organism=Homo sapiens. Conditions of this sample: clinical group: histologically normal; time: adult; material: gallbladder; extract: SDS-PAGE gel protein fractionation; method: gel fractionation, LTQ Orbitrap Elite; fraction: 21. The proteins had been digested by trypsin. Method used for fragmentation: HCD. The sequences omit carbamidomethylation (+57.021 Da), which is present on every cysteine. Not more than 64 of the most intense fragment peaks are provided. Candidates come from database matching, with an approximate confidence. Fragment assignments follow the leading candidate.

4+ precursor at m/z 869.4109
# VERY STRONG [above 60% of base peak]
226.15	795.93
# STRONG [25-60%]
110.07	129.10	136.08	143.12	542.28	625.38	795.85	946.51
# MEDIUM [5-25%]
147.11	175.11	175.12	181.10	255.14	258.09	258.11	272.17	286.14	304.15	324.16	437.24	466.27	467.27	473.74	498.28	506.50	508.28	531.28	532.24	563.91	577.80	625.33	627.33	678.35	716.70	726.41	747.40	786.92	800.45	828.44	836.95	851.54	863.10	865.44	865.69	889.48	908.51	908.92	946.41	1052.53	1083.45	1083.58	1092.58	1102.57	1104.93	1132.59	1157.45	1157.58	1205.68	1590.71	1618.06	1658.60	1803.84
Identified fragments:
y14++: 795.93
y9++: 542.28
Y immonium: 136.08
H immonium: 110.07
y1: 175.12
y4: 498.28
y6: 726.41
y18+++: 678.35
y5: 627.33
y19+++: 716.70
y10++: 577.80
y13++: 747.40
y11-H2O++: 625.33
y8++: 473.74
y14-H2O++: 786.92
Peptide matches: {"(ac)-AVGDKLPECEADDGCPKPPEIAHGYVEHSVR": "60%"}
Neutral mass: 3473.614 Da